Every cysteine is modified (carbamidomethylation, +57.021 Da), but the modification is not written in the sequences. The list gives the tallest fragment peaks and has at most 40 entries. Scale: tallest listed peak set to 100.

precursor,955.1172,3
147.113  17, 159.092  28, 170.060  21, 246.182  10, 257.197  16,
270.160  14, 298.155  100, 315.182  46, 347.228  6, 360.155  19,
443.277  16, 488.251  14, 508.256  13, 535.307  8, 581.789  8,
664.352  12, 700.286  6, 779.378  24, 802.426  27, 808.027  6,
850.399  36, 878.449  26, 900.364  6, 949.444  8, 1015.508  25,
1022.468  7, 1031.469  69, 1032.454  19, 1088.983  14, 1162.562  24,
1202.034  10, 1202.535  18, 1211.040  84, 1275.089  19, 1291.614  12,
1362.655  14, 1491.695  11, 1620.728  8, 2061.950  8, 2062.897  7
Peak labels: y1+ +K 147.113; y2+ +V 246.182; y3+ +T 347.228; y5+ +ST 535.307; y6+ +E 664.352; y7+ +D 779.378; y8+ +V 878.449; y9+ +H 1015.508; y9++ 508.256; y10++ +F 581.789; y11+ +E 1291.614; y12+ +A 1362.655; y13+ +E 1491.695; y14+ +E 1620.728; y18++ 1031.469; y19++ +D 1088.983; y21++ +PF 1211.040; y22++ +K 1275.089; y22+++ 850.399; b2+ +WK 315.182; b3+ +K 443.277; b6+ +PFD 802.426; y18-H2O++ 1022.468; y21-H2O++ 1202.034; y21-NH3++ 1202.535; b2-NH3+ 298.155; prec-NH3+++ 949.444; int KK 257.197; int PFD 360.155; int KPFD 488.251; W immonium 159.092
Top candidate: WKKPFDPENTEEAEFHVDESTTVK [0.99]
Formula: C128H187N31O44 | Monoisotopic mass: 2862.3348 Da | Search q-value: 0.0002

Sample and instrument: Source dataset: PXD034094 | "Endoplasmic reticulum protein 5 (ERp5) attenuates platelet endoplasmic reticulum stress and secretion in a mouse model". The biological source of the sample is Mus musculus. Proteolysis was carried out with trypsin. Acquisition details: instrument Q Exactive HF, fragmentation HCD.